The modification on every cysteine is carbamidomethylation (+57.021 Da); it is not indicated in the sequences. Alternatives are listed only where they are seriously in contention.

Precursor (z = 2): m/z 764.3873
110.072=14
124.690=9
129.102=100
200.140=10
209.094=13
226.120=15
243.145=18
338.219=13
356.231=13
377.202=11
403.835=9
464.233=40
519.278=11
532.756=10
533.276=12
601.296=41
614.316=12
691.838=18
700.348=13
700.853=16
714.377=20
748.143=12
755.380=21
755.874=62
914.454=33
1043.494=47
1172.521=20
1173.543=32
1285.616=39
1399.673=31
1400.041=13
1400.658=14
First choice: KNLEEAELHSTEK, probability 0.99
Chemical formula: C64H106N18O25
Theoretical neutral mass: 1526.7577 Da
Precursor mass error: +1.6 ppm
From protein: RecQ-like DNA helicase BLM (BLM, P54132)
Protein positions: 273-285
Residues whose order the peaks leave open: A6-E7, T11-K13
Labelled peaks: 110.072 is H immonium; 129.102 is y1-H2O; 226.120 is b2-NH3; 243.145 is b2; 338.219 is b3-H2O; 356.231 is b3; 377.202 is y3; 464.233 is y4; 601.296 is y5; 614.316 is b5; 691.838 is y12-NH3^2+; 700.348 is y12^2+; 700.853 is y12^2+ 13C; 714.377 is y6; 755.380 is precursor-H2O^2+; 755.874 is precursor-NH3^2+; 914.454 is y8; 1043.494 is y9; 1172.521 is y10; 1285.616 is y11; 1399.673 is y12

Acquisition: The sample comes from Homo sapiens. Recorded for this sample: treatment: SP1 motif DNA; method: label-free; digestion: trypsin and LysC. Digestion of the proteins employed trypsin. Acquired with HCD fragmentation.